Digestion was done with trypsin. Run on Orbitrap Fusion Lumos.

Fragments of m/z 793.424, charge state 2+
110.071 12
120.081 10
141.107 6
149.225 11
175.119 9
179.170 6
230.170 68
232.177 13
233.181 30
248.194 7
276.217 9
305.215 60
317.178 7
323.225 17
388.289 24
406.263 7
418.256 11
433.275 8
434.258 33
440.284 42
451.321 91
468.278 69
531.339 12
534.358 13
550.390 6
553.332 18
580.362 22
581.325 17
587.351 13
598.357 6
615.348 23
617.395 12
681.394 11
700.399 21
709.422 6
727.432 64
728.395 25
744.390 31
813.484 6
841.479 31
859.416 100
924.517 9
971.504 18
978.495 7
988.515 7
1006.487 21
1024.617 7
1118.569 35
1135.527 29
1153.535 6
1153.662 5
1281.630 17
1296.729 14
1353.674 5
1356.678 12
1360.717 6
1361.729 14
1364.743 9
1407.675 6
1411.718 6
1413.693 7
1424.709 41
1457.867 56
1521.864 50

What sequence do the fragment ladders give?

Charge 2+ and m/z 793.424 put the neutral mass of the precursor at 1584.833 Da.

We read the y series from the C-terminus, starting from water plus a proton (19.018):
y1 451.321: +432.303 = K(+304.21)
y2 580.362: +129.041 = E
y3 727.432: +147.070 = F
y5 971.504: +244.072 = possibly D + E, or M(+15.99) + P (order not shown)
y6 1118.569: +147.065 = F
Intact peptide (MH+) less the final y ion: 467.27 = Y with the terminal +304.21

b ladder, read from the N-terminal end, beginning with a proton (1.007):
b1 468.278: +467.271 = Y with the terminal +304.21
b2 615.348: +147.070 = F
b3 744.390: +129.042 = E
b4 859.416: +115.026 = D
b5 1006.487: +147.071 = F
b6 1135.527: +129.040 = E
Mass difference, last b ion to MH+ minus H2O: 432.30 = K(+304.21)

Assigned peptide [+304.2071]-YFEDFEK[+304.2071], theoretical mass 1584.832 Da.

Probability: 99%
Annotated peaks: 859.416 (b4), 451.321 (y1), 468.278 (b1), 727.432 (y3), 305.215 (intact tag), 440.284 (a1), 1118.569 (y6), 744.390 (b3), 1135.527 (b6), 615.348 (b2), 580.362 (y2), 1006.487 (b5), 971.504 (y5), 587.351 (a2), 120.081 (F immonium), 978.495 (a5), 709.422 (y3-18)